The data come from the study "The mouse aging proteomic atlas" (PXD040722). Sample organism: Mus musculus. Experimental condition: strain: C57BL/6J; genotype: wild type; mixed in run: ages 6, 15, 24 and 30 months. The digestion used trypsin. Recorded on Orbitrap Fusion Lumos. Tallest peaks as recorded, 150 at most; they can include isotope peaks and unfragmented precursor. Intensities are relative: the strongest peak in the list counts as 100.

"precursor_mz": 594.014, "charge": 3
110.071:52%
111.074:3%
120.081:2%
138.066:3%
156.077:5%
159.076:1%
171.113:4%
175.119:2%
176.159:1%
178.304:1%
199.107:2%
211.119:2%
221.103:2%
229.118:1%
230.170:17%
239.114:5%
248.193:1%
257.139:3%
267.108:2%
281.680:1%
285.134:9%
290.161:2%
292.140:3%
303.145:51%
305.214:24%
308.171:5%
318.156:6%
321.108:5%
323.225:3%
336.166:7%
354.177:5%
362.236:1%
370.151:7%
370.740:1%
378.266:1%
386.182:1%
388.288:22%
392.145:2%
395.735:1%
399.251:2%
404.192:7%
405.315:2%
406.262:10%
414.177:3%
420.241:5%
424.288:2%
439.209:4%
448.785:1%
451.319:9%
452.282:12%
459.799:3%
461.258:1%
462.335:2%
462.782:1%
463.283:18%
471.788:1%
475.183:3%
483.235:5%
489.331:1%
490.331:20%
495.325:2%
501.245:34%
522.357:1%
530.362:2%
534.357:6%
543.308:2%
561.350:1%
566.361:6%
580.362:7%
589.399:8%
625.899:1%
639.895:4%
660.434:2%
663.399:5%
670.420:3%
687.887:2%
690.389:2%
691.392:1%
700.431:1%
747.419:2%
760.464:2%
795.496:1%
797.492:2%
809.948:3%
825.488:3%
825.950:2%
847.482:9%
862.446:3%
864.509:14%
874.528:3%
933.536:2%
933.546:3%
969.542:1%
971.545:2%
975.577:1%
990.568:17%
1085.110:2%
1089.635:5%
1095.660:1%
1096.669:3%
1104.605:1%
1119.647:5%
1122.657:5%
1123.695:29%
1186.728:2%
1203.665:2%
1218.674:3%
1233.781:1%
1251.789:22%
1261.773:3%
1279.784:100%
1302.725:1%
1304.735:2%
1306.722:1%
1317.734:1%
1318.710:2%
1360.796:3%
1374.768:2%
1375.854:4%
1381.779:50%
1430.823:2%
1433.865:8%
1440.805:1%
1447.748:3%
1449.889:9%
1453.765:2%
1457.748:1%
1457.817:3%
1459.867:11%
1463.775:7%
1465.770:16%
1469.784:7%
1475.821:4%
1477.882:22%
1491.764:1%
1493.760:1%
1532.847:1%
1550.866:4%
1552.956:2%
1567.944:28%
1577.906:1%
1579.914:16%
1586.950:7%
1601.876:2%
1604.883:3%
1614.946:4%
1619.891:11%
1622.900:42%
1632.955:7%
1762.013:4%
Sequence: (+304.21)-TGVEVGK(+304.21)PTHF
Confidence: 99%
Modifications: a TMTpro tag on the N-terminus and a TMTpro tag on K7
Formula: C69[13C]14H132N16[15N]4O22
Monoisotopic mass: 1779.0176 Da
Matched intensity: 45%
Protein match: Filamin-C (Flnc, Q8VHX6)
Precursor neutral mass: 1779.020 Da
Stretches of unproven order: none
Explained peaks: 303.15 is y2, 404.19 is y3, 501.25 is y4, 933.55 is y5, 990.57 is y6, 1089.64 is y7, 1218.67 is y8, 1317.73 is y9, 1374.77 is y10, 687.89 is y10++, 406.26 is b1, 463.28 is b2, 847.48 is b6, 1279.78 is b7, 1477.88 is b9, 1614.95 is b10, 285.13 is y2-H2O, 386.18 is y3-H2O, 483.24 is y4-H2O, 1261.77 is b7-H2O, 1459.87 is b9-H2O, 378.27 is a1, 534.36 is a3, 1251.79 is a7, 1449.89 is a9, 1586.95 is a10, 318.16 is int(PTH-H2O), 336.17 is int(PTH), 589.40 is int(VGK(+304.21)), 110.07 is immonium H, 120.08 is immonium F, 305.21 is tag ion, 111.07 is immonium H isotope